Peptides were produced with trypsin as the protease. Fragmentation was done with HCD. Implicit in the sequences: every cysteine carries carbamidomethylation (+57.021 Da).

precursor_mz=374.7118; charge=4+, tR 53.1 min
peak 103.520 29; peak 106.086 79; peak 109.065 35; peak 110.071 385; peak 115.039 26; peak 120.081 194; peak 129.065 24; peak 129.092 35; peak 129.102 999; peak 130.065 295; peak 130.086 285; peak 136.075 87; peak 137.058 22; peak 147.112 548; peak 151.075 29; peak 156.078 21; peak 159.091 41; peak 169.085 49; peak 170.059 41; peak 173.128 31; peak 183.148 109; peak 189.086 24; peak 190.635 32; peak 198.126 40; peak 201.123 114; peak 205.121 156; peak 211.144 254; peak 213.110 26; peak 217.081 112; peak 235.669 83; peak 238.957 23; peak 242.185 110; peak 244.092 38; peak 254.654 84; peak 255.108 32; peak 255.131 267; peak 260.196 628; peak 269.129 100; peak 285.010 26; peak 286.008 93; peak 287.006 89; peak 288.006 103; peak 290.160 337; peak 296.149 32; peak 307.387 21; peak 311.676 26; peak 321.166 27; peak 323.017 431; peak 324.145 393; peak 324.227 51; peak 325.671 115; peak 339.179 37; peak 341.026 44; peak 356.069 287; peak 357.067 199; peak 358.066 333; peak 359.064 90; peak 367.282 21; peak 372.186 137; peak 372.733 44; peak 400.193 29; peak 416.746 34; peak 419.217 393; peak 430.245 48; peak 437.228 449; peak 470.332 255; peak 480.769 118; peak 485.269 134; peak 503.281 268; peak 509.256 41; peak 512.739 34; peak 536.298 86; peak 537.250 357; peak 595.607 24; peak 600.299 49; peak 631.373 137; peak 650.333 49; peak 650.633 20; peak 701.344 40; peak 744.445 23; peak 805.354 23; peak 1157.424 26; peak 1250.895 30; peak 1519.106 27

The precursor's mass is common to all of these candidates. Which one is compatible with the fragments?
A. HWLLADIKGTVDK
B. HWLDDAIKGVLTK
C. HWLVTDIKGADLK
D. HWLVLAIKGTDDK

Answer: C

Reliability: 0.99
Peak assignments:
* 129.10 = y1-H2O
* 260.20 = y2
* 147.11 = y1
* 437.23 = b3
* 324.15 = b2
* 419.22 = b3-H2O
* 110.07 = imm(H)
* 130.09 = y1-NH3
* 503.28 = y5
* 372.19 = internal KGAD
* 631.37 = y6
* 485.27 = y5-H2O
* 480.77 = y9++
* 242.19 = y2-H2O
* 536.30 = b4
* 430.25 = y8++
* 372.73 = y7++
* 159.09 = imm(W)
* 244.09 = internal GAD
* 296.15 = a2